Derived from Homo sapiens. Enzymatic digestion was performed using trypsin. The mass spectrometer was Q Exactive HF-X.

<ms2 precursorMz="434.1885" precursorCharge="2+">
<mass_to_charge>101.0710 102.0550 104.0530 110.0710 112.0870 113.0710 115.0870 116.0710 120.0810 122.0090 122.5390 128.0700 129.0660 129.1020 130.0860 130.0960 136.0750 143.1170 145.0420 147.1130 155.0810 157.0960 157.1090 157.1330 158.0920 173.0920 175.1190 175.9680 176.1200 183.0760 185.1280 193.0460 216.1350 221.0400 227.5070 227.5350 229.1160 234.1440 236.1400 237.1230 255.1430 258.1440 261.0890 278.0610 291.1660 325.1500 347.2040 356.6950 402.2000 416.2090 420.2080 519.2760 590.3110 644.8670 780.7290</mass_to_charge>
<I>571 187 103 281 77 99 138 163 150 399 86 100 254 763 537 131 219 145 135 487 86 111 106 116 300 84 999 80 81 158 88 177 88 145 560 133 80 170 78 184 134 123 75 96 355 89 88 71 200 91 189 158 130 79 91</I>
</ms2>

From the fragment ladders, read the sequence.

From precursor m/z 434.1885 and charge 2+, the neutral mass comes to 866.362 Da.

y series, C-terminal end first, starting from the mass of water plus a proton (19.018):
y1 147.1130: +128.0952 = K
y2 234.1440: +87.0310 = S
y3 291.1660: +57.0220 = G
y4 420.2080: +129.0420 = E
y5 519.2760: +99.0680 = V
y6 590.3110: +71.0350 = A
The whole peptide (MH+) lies 277.06 above the last y ion, matching a gap, perhaps C(+45.99) + Q

From a start of one proton (1.007), the b ions read from the N-terminal end:
b(n) 129.0660: +128.0587 = a gap, perhaps Q, or A + G
b(n) 278.0610: +148.9950 = C(+45.99)

Partial sequence: <128.0587>C[Methylthio]AVEGSK.

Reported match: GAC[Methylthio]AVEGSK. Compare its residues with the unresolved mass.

- GA: calculated 128.059, observed 128.0587
The peptide's calculated mass is 866.363 Da.

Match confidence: 99%
Assignments:
* 129.1020 = y1-H2O
* 101.0710 = a2
* 130.0860 = y1-NH3
* 147.1130 = y1
* 291.1660 = y3
* 129.0660 = b2
* 402.2000 = y4-H2O
* 420.2080 = y4
* 102.0550 = immonium E
* 234.1440 = y2
* 519.2760 = y5
* 590.3110 = y6
* 278.0610 = b3
* 216.1350 = y2-H2O